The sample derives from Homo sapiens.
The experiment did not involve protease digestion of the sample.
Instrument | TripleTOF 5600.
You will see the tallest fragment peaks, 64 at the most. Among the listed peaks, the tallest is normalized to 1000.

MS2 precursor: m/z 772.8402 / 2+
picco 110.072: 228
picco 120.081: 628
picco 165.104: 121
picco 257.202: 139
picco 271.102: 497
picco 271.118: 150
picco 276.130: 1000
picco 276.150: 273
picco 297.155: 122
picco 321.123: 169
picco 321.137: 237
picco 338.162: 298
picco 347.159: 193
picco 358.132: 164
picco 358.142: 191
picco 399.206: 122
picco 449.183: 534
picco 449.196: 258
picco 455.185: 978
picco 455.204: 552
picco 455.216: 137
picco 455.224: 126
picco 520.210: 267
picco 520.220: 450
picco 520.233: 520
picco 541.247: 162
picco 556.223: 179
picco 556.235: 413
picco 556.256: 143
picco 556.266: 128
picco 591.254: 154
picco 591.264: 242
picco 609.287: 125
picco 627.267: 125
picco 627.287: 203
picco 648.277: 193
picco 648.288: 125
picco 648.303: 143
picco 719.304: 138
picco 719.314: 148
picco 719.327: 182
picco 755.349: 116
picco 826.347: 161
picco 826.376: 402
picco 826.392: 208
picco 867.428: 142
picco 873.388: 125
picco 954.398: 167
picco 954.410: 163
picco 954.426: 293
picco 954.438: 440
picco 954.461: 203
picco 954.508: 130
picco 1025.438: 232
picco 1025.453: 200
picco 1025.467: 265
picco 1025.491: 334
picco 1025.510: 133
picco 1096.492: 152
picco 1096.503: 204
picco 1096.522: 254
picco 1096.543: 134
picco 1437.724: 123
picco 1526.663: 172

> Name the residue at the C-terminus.
Aspartate (D)

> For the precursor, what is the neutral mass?
1543.666 Da, which is the difference m/z − 1.00728 multiplied by 2.

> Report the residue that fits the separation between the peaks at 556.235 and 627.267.
Observed 71.032, residue mass 71.037, matched to alanine (A).

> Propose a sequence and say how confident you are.
(ac)-MFQAAGAAQATPSHD (0.99)

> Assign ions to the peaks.
110.072 -> H immonium, 120.081 -> F immonium, 271.102 -> y2, 321.123 -> b2, 358.132 -> y3, 449.183 -> b3, 449.196 -> y9²⁺, 455.185 -> y4, 520.220 -> b4, 556.235 -> y5, 591.264 -> b5, 627.267 -> y6, 648.277 -> b6, 719.314 -> b7, 826.376 -> y8, 954.426 -> y10, 1025.467 -> y11, 1096.503 -> y12